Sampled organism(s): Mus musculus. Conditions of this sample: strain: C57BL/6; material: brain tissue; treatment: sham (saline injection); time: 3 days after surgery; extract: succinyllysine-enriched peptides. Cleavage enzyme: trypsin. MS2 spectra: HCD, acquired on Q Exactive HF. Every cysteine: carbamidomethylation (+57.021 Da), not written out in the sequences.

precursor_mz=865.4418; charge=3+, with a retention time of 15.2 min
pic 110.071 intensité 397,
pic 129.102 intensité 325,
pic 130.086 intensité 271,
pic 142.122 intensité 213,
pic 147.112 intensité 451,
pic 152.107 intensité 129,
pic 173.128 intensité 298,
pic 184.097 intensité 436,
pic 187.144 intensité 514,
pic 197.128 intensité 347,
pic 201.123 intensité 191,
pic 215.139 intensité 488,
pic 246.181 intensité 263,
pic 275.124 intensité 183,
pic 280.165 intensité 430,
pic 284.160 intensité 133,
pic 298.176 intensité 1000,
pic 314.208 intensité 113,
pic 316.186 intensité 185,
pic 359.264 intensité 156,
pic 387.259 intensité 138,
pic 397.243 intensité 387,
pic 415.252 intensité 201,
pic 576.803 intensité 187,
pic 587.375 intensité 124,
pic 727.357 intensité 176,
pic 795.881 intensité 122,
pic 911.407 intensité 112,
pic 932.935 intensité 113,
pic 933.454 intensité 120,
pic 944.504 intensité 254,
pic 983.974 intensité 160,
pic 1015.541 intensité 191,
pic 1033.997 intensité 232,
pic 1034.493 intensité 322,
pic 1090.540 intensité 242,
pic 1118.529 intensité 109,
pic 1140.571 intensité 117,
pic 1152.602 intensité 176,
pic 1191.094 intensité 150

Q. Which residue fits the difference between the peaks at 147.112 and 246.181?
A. The gap comes to 99.069. The residue that fits is valine (V), residue mass 99.068.

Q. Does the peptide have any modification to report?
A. Yes (succinylation on K19).

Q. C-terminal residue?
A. It is lysine (K).

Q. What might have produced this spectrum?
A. LTTVLTTHHHWDHAGGNEK[+100.0160]LVK
How sure: 0.99
Alternative assignments: none found

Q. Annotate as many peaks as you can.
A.
immonium H: 110.071
y1-H2O: 129.102
y1-NH3: 130.086
y1: 147.112
int. TV-CO: 173.128
a2: 187.144
b2-H2O: 197.128
int. TV: 201.123
b2: 215.139
y2: 246.181
int. HH: 275.124
b3-H2O: 298.176
int. TVL: 314.208
b3: 316.186
y3: 359.264
a4: 387.259
b4-H2O: 397.243
b4: 415.252
y10++: 576.803
y4: 587.375
y12++: 727.357
y13++: 795.881
y8: 944.504
y9: 1015.541
y17++: 1033.997
y17++ isotope: 1034.493
y18++: 1090.540
b19++: 1118.529
y10: 1152.602

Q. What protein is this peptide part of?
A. Hydroxyacylglutathione hydrolase, mitochondrial (Hagh, Q99KB8), residues 96 to 117.

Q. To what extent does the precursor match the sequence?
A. Theoretical m/z = 865.4419, thus error = -0.1 ppm.

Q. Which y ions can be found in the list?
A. y1, y2, y3, y4, y8, y9, y10, y12, y13, y17 and y18.

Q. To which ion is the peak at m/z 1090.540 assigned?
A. The peak at m/z 1090.540 is assigned to y18++, which represents the last 18 residues (LTTHHHWDHAGGNEKLVK), charge 2+.